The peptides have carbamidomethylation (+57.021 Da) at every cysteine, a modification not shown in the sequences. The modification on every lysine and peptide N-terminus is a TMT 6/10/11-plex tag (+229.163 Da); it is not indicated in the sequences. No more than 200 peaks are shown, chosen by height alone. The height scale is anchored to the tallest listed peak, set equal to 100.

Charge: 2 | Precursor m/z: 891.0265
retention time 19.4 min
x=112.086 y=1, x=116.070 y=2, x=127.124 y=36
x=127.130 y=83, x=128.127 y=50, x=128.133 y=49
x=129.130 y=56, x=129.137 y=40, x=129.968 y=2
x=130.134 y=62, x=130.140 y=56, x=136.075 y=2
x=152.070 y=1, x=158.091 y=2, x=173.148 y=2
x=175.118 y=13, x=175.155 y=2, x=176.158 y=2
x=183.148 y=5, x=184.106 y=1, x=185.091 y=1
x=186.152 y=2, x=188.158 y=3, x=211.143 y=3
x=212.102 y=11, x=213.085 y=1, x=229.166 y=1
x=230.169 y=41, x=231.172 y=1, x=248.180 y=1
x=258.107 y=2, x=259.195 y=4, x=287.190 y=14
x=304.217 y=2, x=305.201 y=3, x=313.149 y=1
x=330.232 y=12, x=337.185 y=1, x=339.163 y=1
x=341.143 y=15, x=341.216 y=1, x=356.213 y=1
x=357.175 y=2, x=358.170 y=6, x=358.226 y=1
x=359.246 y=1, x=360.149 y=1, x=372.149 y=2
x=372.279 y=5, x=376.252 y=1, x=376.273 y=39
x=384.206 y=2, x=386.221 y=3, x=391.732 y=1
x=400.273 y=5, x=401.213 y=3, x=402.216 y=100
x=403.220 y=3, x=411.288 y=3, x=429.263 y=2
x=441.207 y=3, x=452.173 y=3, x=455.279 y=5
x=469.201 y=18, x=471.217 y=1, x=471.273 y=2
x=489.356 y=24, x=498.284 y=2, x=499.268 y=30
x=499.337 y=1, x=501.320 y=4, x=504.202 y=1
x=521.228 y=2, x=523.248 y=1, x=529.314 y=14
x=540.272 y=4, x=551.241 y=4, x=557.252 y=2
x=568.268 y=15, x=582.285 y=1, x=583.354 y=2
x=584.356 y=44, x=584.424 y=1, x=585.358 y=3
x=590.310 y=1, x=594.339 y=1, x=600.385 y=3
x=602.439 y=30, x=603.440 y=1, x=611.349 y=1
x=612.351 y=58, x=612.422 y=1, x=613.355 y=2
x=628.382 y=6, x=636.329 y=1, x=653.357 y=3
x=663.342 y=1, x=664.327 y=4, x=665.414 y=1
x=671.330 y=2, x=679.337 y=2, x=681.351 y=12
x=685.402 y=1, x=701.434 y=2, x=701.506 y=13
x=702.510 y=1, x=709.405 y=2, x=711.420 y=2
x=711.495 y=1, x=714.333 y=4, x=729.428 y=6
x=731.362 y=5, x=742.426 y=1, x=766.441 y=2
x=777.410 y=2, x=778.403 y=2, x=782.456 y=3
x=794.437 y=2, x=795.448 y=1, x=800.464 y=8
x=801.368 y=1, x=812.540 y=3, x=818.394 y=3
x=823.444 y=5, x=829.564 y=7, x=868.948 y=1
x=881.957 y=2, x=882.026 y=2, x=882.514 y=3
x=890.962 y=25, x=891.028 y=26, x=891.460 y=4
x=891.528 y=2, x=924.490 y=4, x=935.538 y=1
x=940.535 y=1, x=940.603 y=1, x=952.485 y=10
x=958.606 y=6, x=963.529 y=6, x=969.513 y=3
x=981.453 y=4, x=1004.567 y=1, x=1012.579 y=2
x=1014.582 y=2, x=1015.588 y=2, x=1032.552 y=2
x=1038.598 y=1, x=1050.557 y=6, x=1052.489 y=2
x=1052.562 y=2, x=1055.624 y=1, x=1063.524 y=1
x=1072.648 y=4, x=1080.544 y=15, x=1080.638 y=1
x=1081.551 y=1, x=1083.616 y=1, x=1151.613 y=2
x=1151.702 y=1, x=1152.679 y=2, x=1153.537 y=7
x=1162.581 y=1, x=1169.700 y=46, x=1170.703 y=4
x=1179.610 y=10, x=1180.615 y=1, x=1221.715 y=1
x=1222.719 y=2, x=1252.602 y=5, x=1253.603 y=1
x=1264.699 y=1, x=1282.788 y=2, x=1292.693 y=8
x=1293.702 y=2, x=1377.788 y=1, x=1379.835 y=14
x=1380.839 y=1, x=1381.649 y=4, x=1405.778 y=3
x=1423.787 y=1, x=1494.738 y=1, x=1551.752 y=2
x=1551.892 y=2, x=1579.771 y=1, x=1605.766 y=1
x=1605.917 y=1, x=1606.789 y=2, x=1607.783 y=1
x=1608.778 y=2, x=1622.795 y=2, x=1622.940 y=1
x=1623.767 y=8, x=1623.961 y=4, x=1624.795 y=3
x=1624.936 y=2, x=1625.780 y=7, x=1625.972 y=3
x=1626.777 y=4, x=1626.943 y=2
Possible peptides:
1. GDPIPNEQVLIK (99%)
Molecular formula: C75[13C]8H139N17[15N]2O23 | Precursor mass error: -6.5 ppm | Share of listed intensity explained: 77% | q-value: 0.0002 | Order not shown by the fragments: none
Assigned peaks: reporter (127.12) | reporter (127.13) | reporter (128.13) | reporter (128.13) | reporter (129.13) | reporter (129.14) | reporter (130.13) | reporter (130.14) | internal-PI-CO (183.15) | internal-PN-CO (184.11) | internal-DP-CO (185.09) | internal-PI (211.14) | internal-PN (212.10) | internal-DP (213.09) | whole tag (230.17) | whole tag isotope (231.17) | internal-EQ (258.11) | a1 (259.20) | b1 (287.19) | internal-EQV-H2O (339.16) | internal-PNE (341.14) | internal-QVL (341.22) | internal-EQV (357.18) | y1-NH3 (359.25) | internal-NEQ (372.15) | y1 (376.27) | b2-H2O (384.21) | b2 (402.22) | b2 isotope (403.22) | internal-PNEQ (469.20) | internal-NEQV (471.22) | a3 (471.27) | y2 (489.36) | b3 (499.27) | internal-PNEQV (568.27) | a4 (584.36) | y3-H2O (584.42) | a4 isotope (585.36) | b4-H2O (594.34) | y3 (602.44) | y3 isotope (603.44) | b4 (612.35) | b4 isotope (613.36) | internal-PIPNEQ (679.34) | internal-PNEQVL (681.35) | y4 (701.51) | y4 isotope (702.51) | b5 (709.41) | a6 (795.45) | y5-NH3 (812.54) | b6 (823.44) | y5 (829.56) | precursor-H2O++ (882.03) | precursor-NH3++ (882.51) | precursor++ (891.03) | precursor++ isotope (891.53) | a7 (924.49) | y6-H2O (940.60) | b7 (952.49) | y6 (958.61) | y7-NH3 (1055.62) | b8-NH3 (1063.52) | y7 (1072.65) | b8 (1080.54) | b8 isotope (1081.55) | a9 (1151.61) | y8-NH3 (1152.68) | b9-NH3 (1162.58) | y8 (1169.70) | y8 isotope (1170.70) | b9 (1179.61) | b9 isotope (1180.62) | a10 (1264.70) | y9 (1282.79) | b10 (1292.69) | b10 isotope (1293.70) | a11 (1377.79) | y10 (1379.84) | y10 isotope (1380.84) | b11 (1405.78)

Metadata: Digestion of the proteins employed trypsin. Ion dissociation was performed by HCD.